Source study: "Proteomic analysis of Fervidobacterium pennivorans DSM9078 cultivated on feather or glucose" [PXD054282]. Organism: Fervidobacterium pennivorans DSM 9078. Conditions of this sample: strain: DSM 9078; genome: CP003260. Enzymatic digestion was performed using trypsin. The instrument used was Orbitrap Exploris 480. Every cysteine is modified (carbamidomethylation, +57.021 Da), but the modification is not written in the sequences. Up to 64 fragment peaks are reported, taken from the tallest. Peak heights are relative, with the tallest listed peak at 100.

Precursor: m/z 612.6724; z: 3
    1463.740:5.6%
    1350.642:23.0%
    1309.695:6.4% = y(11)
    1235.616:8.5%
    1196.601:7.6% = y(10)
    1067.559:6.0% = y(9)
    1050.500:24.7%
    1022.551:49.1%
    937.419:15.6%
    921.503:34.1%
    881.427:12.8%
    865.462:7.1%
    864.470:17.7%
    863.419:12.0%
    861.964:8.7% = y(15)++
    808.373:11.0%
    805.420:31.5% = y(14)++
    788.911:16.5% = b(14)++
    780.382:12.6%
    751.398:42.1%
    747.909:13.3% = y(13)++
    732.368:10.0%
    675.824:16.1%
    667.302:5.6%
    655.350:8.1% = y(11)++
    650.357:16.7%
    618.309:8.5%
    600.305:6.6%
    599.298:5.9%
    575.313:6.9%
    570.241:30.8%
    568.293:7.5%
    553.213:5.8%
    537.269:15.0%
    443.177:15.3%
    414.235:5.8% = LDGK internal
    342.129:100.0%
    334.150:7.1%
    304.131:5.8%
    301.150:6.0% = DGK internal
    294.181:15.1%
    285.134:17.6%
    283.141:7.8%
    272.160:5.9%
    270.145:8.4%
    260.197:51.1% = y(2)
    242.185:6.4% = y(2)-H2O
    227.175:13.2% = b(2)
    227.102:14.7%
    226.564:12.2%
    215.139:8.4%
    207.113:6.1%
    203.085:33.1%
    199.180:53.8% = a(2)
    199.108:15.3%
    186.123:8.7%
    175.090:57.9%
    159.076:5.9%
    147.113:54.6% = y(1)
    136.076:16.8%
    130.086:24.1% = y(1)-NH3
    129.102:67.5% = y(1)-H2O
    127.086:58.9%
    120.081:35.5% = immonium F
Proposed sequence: LLDGKLEGFRFNADIK [0.99]
Modified residues: none
Precursor error: +0.7 ppm
Matched intensity: 33%
Protein: Flagellin (Ferpe_1849, H9UEF6)
Species: Fervidobacterium pennivorans
Measured neutral mass: 1834.995 Da
Likely interfering peptide: AMTGLTLNEFK, 2+, precursor 612.82. Ions: 203.085 b(2) | 294.181 y(2) | 304.131 b(3) | 537.269 y(4) | 751.398 y(6) | 921.503 y(8) | 1022.551 y(9)